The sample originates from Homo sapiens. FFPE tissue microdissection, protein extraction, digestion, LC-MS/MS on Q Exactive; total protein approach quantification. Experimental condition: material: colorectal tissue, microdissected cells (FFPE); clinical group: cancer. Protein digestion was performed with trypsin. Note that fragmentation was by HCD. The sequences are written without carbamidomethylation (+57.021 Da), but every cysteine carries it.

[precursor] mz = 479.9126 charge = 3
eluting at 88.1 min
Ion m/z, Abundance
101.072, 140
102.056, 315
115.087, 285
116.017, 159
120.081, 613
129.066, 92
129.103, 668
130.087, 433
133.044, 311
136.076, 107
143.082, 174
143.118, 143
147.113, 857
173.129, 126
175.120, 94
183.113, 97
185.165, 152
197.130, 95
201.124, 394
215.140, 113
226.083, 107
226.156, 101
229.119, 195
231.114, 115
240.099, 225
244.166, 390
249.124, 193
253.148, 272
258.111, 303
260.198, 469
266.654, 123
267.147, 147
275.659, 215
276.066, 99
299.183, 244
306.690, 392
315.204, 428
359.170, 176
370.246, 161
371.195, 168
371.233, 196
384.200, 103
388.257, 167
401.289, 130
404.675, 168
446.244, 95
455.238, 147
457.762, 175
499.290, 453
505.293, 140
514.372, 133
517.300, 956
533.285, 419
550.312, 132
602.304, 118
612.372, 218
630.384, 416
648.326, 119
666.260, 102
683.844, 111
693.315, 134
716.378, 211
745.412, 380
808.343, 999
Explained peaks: 147.113: y1 | 260.198: y2 | 388.257: y3 | 517.300: y4 | 630.384: y5 | 745.412: y6 | 648.326: y10(2+) | 683.844: y11(2+) | 143.082: b2 | 299.183: b3 | 533.285: b5 | 267.147: b5(2+) | 693.315: b6 | 808.343: b7 | 404.675: b7(2+) | 129.103: y1-H2O | 130.087: y1-NH3 | 370.246: y3-H2O | 371.233: y3-NH3 | 499.290: y4-H2O | 612.372: y5-H2O | 306.690: y5-H2O(2+) | 115.087: a2 | 505.293: a5 | 201.124: int DI-CO | 229.119: int DI | 240.099: int EQ-H2O | 258.111: int EQ | 276.066: int CD | 371.195: int IEQ | 101.072: Imm-Q | 102.056: Imm-E | 120.081: Imm-F | 133.044: Imm-C(cam)
First choice: AARFSCDIEQLK
Probability correct: 99%
Close rivals: nothing close
Modified residues: only the fixed ones
Monoisotopic mass: 1436.7082 Da
Precursor error: +5.4 ppm
Share of listed intensity explained: 71%
Precursor neutral mass: 1436.716 Da
Residues the ladder does not order: F4-S5